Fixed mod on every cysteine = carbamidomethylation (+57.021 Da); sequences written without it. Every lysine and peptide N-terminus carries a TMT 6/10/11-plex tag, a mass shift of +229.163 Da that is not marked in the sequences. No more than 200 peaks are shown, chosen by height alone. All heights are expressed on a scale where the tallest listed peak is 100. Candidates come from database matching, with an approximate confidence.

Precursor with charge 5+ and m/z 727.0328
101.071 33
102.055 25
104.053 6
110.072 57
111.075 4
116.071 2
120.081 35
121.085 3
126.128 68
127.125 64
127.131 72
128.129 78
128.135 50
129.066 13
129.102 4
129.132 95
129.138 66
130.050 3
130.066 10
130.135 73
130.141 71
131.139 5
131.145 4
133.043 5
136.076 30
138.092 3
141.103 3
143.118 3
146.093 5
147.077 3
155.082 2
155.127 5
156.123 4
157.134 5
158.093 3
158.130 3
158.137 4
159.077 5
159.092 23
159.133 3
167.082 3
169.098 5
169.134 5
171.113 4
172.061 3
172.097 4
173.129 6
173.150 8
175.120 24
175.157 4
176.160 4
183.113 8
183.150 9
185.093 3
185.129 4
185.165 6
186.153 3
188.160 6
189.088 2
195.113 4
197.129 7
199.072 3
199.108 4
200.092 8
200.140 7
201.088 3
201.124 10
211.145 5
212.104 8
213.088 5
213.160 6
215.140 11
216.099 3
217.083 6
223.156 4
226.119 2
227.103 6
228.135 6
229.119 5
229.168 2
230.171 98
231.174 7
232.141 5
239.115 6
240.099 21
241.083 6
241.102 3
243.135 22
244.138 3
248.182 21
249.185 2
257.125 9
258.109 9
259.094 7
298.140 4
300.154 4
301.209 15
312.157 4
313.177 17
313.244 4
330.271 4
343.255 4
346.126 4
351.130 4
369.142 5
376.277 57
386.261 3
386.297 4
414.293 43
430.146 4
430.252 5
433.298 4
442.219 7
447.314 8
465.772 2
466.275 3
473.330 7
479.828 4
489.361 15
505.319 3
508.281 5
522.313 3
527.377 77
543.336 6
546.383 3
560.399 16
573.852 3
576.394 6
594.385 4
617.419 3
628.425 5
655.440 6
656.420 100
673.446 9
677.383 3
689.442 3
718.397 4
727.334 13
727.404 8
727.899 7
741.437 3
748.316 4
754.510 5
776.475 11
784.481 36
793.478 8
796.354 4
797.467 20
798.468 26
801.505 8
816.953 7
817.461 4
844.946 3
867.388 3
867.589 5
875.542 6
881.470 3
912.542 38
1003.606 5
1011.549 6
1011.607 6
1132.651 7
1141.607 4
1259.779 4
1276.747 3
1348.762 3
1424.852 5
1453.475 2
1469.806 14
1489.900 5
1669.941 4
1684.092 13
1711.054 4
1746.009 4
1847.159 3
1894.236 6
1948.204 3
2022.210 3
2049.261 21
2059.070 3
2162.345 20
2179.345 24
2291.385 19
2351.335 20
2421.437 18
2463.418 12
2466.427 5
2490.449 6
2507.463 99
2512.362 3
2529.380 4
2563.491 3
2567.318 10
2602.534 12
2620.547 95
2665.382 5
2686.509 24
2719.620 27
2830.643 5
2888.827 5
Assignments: y1 +K at 376.277, y2 +I at 489.361, y3 +A at 560.399, y4 +E at 689.442, y5 +S at 776.475, y6 +V at 875.542, y7 +Q at 1003.606, y8 +E at 1132.651, y9 +K at 1489.900, y10 +K at 1847.159, y11 +T at 1948.204, y12 +T at 2049.261, y13 +L at 2162.345, y14 +E at 2291.385, y16 +SE at 2507.463, y17 +L at 2620.547, y18 +V at 2719.620, b1 +A at 301.209, b2 +I at 414.293, b3 +L at 527.377, b4 +E at 656.420, b5 +Q at 784.481, b6 +Q at 912.542, b7 +V at 1011.607, b11 at 1469.806, y16-NH3 at 2490.449, y17-H2O at 2602.534, y19-NH3 at 2830.643, a2 at 386.297, a4 at 628.425, internal-AI-CO at 157.134, internal-LS-CO at 173.129, internal-LS-H2O at 183.113, internal-AI at 185.129, internal-VL-CO at 185.165, internal-SE-CO at 189.088, internal-LT-H2O at 197.129, internal-SE-H2O at 199.072, internal-QV-CO at 200.140, internal-EA at 201.088, internal-LS at 201.124, internal-VL at 213.160, internal-LT at 215.140, internal-SE at 217.083, internal-QV at 228.135, internal-EQ-H2O at 240.099, internal-EE-H2O at 241.083, internal-LE at 243.135, internal-QQ at 257.125, internal-EQ at 258.109, internal-EE at 259.094, internal-SEE at 346.126, internal-LTTK at 673.446, immonium Q at 101.071, immonium E at 102.055, tag ion at 230.171, reporter ion at 126.128, reporter ion at 127.125, reporter ion at 127.131, reporter ion at 128.129, reporter ion at 128.135, reporter ion at 129.132, reporter ion at 129.138, reporter ion at 130.135, reporter ion at 130.141, reporter ion at 131.139, reporter ion at 131.145, tag ion+i at 231.174, internal-EQ-H2O+i at 241.102, internal-LE+i at 244.138
Candidate: AILEQQVLSEELTTKKEQVSEAIK [99%]
Molecular formula: C150[13C]16H284N34[15N]4O50
Precursor error: +0.3 ppm
Cleavages seen: 22 of 23
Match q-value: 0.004
Source protein: Microtubule-actin cross-linking factor 1, isoforms 1/2/3/4/5 (MACF1, Q9UPN3)

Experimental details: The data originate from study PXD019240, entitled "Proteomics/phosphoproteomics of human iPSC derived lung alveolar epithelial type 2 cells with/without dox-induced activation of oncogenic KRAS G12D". Sample species: Homo sapiens. Sample conditions: strain: iPSC line with NKX2-1 GFP and SFTPC tdTomato reporters; material: iPSC-derived alveolar epithelial type 2 cells; genotype: doxycycline-inducible KRAS G12D in AAVS1; extract: whole proteome; tmt mix: doxycycline vs vehicle. Protease used: trypsin. Instrument for these spectra: Q Exactive HF-X. Note that fragments of known charge are reported as if singly charged.